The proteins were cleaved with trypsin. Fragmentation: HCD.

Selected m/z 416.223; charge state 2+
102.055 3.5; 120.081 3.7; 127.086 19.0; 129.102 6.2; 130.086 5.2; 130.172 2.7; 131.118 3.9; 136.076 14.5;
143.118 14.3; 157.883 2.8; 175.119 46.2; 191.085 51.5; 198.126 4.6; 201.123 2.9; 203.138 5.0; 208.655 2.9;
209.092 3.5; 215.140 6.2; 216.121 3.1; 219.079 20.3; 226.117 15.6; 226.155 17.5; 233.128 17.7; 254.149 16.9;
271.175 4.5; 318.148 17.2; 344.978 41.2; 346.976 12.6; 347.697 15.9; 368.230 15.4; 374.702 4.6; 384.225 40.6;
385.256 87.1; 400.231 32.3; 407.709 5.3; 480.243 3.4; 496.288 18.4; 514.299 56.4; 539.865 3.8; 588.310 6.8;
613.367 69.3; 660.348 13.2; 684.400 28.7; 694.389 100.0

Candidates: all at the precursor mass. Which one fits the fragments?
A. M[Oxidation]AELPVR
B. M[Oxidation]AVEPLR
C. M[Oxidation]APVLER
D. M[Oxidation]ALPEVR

B.

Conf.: confident
Interpreted peaks: 102.055 imm E, 175.119 y1, 191.085 a2, 219.079 b2, 254.149 b3-CH4SO, 271.175 y2-NH3, 318.148 b3, 368.230 y3-NH3, 384.225 p-CH4SO^2, 385.256 y3, 407.709 p-NH3^2, 480.243 b5-CH4SO, 496.288 y4-H2O, 514.299 y4, 613.367 y5, 684.400 y6